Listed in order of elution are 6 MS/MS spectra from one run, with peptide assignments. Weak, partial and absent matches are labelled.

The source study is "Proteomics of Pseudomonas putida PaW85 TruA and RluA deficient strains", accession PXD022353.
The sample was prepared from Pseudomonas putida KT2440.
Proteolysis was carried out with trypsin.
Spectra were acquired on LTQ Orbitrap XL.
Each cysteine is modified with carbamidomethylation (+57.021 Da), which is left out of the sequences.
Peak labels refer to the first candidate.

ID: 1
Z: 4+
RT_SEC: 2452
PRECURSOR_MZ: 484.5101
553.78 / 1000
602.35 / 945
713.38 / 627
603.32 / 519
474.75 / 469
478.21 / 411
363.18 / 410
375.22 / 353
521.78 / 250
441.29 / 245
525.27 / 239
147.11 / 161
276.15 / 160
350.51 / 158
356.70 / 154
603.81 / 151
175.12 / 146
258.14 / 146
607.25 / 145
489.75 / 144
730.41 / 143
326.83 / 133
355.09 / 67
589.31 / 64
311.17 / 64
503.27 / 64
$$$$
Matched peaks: 147.11: y1; 276.15: y2; 375.22: y3; 602.35: y6; 730.41: y7; 489.75: b8(2+); 326.83: b8(3+); 525.27: b9(2+); 350.51: b9(3+); 553.78: b10(2+); 258.14: y2-H2O; 713.38: y7-NH3; 356.70: y7-H2O(2+)
Sequence: RHTKPNPM(ox)AGVQGGIVEK (prob. 0.65) / RHTKPNPMSGVQGGIVEK (prob. 0.25)

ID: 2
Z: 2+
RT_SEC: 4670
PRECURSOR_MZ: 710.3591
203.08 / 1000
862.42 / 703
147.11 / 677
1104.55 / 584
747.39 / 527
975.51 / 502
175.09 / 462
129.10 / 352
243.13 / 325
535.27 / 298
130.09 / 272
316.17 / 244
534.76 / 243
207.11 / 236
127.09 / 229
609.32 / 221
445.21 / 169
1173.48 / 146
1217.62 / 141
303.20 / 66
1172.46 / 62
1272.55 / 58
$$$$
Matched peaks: 147.11: y1; 747.39: y7; 862.42: y8; 975.51: y9; 1104.55: y10; 1217.62: y11; 609.32: y11(2+); 203.08: b2; 316.17: b3; 445.21: b4; 129.10: y1-H2O; 130.09: y1-NH3; 175.09: a2; 243.13: internal IE
Sequence: AMIELDGTENKAK (prob. 0.99)
Share of listed intensity explained: 82%; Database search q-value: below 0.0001; Order not fixed by the main ion series: A1-M2, G7-A12

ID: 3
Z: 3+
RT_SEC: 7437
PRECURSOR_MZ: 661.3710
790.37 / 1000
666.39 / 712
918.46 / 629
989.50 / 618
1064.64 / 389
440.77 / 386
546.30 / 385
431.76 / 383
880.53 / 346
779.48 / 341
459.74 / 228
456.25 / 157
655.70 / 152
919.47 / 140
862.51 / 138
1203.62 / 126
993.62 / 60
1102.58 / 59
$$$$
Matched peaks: 546.30: y5; 790.37: y7; 918.46: y8; 459.74: y8(2+); 989.50: y9; 1102.58: y10; 1203.62: y11; 456.25: b4; 666.39: b6; 779.48: b7; 880.53: b8; 440.77: b8(2+); 993.62: b9; 1064.64: b10; 862.51: b8-H2O; 431.76: b8-H2O(2+); 655.70: p-NH3(3+)
Sequence: RVAEPLITLAKEDSVANR (prob. 0.90)
Share of listed intensity explained: 98%; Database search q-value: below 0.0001; Order not fixed by the main ion series: R1-E4, P5-L6, E12-D13, S14-R18

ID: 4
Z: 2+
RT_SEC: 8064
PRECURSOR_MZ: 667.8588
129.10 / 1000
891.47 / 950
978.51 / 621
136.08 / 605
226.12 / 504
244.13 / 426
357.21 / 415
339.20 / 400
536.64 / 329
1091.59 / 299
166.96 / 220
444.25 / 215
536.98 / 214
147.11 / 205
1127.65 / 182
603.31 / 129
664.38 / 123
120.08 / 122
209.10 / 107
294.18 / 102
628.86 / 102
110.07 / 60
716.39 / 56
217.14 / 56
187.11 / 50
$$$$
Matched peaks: 147.11: y1; 294.18: y2; 891.47: y8; 978.51: y9; 1091.59: y10; 244.13: b2; 357.21: b3; 444.25: b4; 129.10: y1-H2O; 226.12: b2-H2O; 339.20: b3-H2O; 120.08: immonium F
Sequence: DKLSPGQLAMFK (prob. 0.90)
Share of listed intensity explained: 70%; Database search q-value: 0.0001; Order not fixed by the main ion series: D1-K2, P5-M10

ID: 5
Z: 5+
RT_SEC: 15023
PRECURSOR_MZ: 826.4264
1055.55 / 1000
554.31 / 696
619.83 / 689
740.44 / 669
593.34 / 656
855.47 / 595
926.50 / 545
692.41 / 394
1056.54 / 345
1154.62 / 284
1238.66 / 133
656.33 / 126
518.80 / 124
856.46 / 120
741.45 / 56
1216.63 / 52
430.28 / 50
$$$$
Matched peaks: 430.28: y4; 593.34: y5; 692.41: y6; 855.47: y7; 926.50: y8; 1055.55: y9; 1154.62: y10; 740.44: b7; 518.80: b10(2+); 554.31: b11(2+); 1238.66: b12; 619.83: b12(2+)
Sequence: RKGIDAVPQAAMPMFTRPQSTFLGSASQVEAYVYALAR (prob. 0.90)
Share of listed intensity explained: 89%; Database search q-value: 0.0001; Order not fixed by the main ion series: R1-V7, P8-A10, P13-Q28, A35-R38

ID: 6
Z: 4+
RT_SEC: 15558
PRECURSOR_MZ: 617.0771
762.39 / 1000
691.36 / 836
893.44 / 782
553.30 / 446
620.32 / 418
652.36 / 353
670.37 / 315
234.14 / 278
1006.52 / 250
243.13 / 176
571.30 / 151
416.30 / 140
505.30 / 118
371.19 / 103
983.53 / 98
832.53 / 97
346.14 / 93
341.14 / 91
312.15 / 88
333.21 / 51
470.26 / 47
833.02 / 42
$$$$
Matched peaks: 234.14: y2; 333.21: y3; 505.30: y5; 620.32: y6; 691.36: y7; 762.39: y8; 893.44: y9; 1006.52: y10; 371.19: b4; 470.26: b5; 571.30: b6; 670.37: b7; 983.53: b10; 553.30: b6-H2O; 652.36: b7-H2O; 243.13: internal LE
Sequence: LGAEVTVLEALDTFLMAADTAVSK (prob. 0.99)
Share of listed intensity explained: 91%; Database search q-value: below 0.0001; Order not fixed by the main ion series: L1-E4, L8-A10, L11-F14, T20-A21, S23-K24